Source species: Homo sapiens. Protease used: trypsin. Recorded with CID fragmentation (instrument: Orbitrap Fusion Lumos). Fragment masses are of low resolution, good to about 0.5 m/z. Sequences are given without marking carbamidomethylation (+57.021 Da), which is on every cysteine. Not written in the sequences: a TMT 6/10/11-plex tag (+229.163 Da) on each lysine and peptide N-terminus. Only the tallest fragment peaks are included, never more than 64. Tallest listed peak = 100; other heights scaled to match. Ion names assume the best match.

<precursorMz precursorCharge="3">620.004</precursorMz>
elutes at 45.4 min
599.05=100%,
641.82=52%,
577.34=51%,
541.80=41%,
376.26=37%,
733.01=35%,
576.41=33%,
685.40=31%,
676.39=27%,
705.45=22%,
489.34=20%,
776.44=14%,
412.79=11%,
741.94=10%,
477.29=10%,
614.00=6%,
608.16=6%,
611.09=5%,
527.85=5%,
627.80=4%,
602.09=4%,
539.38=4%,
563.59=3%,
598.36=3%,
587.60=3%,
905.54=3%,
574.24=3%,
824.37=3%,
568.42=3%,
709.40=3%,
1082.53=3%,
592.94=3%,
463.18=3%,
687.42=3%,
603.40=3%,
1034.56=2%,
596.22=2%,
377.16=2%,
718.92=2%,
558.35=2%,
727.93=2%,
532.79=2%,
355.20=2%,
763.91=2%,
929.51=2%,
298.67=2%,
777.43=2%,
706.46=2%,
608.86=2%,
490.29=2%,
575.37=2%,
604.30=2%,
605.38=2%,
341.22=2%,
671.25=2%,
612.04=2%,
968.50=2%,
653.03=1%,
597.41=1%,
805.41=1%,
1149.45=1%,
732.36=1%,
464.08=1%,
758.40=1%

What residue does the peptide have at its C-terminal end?
Lysine, K.

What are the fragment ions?
376.26 is y1 +K | 489.34 is y2 +L | 576.41 is y3 +S | 705.45 is y4 +E | 776.44 is y5 +A | 905.54 is y6 +E | 1034.56 is y7 +E | 539.38 is b3 +ATH | 596.22 is b4 +G | 298.67 is b4²⁺ | 709.40 is b5 +L | 355.20 is b5²⁺ | 824.37 is b6 +D | 412.79 is b6²⁺ | 477.29 is b7²⁺ +E | 1082.53 is b8 +E | 541.80 is b8²⁺ | 577.34 is b9²⁺ +A | 641.82 is b10²⁺ +E | 685.40 is b11²⁺ +S | 741.94 is b12²⁺ +L | 558.35 is y3-H2O | 687.42 is y4-H2O | 532.79 is b8-H2O²⁺ | 676.39 is b11-H2O²⁺ | 733.01 is b12-H2O²⁺ | 377.16 is y1 M+1 | 490.29 is y2 M+1 | 706.46 is y4 M+1 | 777.43 is y5 M+1

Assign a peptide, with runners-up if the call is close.
ATHGLDEEAESLK, 99%